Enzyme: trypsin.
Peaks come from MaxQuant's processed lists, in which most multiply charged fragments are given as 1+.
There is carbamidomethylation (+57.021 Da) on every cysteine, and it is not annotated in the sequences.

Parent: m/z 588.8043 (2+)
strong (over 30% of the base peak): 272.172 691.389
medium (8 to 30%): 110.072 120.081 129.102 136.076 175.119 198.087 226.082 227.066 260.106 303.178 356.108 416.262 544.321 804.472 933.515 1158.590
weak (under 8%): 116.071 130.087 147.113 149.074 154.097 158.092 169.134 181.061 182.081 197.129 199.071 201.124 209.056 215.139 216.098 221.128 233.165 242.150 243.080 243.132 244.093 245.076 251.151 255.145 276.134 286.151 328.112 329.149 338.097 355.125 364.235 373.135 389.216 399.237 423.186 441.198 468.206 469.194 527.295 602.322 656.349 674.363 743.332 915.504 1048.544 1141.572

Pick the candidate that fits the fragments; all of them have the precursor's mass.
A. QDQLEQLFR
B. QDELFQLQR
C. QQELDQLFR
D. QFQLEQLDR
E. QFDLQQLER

Answer: B

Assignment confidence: high, 99%
Fragment matches: 691.389 = y5, 175.119 = y1, 120.081 = imm(F), 544.321 = y4, 804.472 = y6, 933.515 = y7, 416.262 = y3, 226.082 = b2-H2O, 356.108 = b3-NH3, 227.066 = b2-NH3, 303.178 = y2, 355.125 = b3-H2O, 527.295 = y4-NH3, 244.093 = b2, 1048.544 = y8, 373.135 = b3, 286.151 = y2-NH3, 276.134 = int. FQ, 469.194 = b4-NH3, 158.092 = y1-NH3, 674.363 = y5-NH3, 399.237 = y3-NH3, 468.206 = b4-H2O, 915.504 = y7-H2O, 216.098 = a2, 243.132 = int. EL, 743.332 = b6-H2O, 389.216 = int. LFQ, 242.150 = int. QL, 215.139 = int. EL-CO, 245.076 = int. DE